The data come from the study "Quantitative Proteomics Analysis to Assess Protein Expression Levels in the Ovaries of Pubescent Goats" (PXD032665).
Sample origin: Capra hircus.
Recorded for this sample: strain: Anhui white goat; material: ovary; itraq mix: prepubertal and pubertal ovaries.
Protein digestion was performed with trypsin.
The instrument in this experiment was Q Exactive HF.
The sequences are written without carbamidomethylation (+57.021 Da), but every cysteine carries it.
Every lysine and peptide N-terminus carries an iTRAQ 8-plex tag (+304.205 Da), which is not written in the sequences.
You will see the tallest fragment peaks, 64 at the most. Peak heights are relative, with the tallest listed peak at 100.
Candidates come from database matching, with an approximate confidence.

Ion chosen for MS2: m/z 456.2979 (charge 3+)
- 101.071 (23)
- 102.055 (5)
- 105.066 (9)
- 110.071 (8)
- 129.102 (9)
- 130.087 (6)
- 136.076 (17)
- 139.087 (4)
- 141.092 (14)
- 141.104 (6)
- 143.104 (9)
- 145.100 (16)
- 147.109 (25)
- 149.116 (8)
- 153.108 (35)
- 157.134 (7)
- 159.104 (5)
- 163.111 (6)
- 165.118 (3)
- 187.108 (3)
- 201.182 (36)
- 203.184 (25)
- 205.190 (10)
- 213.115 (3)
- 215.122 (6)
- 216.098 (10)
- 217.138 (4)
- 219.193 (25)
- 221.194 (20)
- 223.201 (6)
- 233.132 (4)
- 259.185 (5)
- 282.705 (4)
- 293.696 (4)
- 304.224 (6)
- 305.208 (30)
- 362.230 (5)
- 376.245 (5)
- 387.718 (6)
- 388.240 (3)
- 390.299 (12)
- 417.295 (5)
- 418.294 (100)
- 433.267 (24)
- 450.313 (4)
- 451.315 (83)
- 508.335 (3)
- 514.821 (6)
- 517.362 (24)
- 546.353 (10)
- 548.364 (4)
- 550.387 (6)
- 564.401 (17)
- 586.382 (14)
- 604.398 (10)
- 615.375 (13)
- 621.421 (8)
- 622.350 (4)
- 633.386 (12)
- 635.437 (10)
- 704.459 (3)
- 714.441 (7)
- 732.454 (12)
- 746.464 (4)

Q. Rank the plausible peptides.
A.
#1 IVSQALK	99%

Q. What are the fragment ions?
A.
| m/z | ion |
|---|---|
| 451.315 | y1 |
| 564.401 | y2 |
| 282.705 | y2++ |
| 635.437 | y3 |
| 418.294 | b1 |
| 517.362 | b2 |
| 604.398 | b3 |
| 732.454 | b4 |
| 746.464 | y4-NH3 |
| 586.382 | b3-H2O |
| 714.441 | b4-H2O |
| 390.299 | a1 |
| 704.459 | a4 |
| 101.071 | immonium Q |